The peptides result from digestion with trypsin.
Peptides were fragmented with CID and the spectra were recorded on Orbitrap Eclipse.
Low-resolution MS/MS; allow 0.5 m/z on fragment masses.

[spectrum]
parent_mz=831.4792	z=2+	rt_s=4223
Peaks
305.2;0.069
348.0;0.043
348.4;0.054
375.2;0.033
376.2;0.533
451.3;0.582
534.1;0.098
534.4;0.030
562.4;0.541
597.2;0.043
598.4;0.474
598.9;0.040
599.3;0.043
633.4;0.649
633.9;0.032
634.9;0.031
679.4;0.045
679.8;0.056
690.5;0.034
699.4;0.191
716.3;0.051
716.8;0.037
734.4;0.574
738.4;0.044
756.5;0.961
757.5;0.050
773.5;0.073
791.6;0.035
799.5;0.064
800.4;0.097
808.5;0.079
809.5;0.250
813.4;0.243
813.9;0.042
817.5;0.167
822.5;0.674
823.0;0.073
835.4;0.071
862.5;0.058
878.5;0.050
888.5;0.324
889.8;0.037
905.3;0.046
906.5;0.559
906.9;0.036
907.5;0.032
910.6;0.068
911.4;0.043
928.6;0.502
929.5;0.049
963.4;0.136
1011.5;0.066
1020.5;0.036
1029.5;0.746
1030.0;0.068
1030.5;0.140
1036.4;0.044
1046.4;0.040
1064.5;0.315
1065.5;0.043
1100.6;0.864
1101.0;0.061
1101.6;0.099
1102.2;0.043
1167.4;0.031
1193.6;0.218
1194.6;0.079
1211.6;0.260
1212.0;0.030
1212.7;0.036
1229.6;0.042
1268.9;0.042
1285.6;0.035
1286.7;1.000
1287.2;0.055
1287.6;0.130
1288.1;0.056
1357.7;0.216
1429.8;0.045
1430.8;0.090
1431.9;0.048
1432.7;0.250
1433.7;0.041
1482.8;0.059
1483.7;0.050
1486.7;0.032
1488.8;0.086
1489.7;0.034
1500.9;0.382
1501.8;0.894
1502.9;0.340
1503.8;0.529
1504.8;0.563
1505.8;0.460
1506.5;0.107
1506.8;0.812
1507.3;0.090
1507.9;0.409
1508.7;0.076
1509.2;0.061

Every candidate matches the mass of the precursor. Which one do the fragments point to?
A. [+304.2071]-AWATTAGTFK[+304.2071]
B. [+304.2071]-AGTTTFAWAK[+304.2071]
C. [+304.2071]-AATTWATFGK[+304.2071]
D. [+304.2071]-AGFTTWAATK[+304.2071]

Answer: A, [+304.2071]-AWATTAGTFK[+304.2071].

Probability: 0.99
What each peak is:
1286.7	y9
756.5	y4
1100.6	y8
1029.5	y7
822.5	parent-H2O²⁺
633.4	b3
451.3	y1
734.4	b4
906.5	b6
562.4	b2
376.2	b1
928.6	y6
598.4	y2
888.5	b6-H2O
1064.5	b8
1211.6	b9
809.5	y5-H2O
1193.6	b9-H2O
699.4	y3
817.5	b5-H2O
963.4	b7
1194.6	b9-H2O M+1
835.4	b5
910.6	y6-H2O
1011.5	y7-H2O
348.4	a1
716.3	b4-H2O
757.5	y4 M+1
878.5	a6
929.5	y6 M+1
738.4	y4-H2O
911.4	y6-H2O M+1
1065.5	b8 M+1
534.4	a2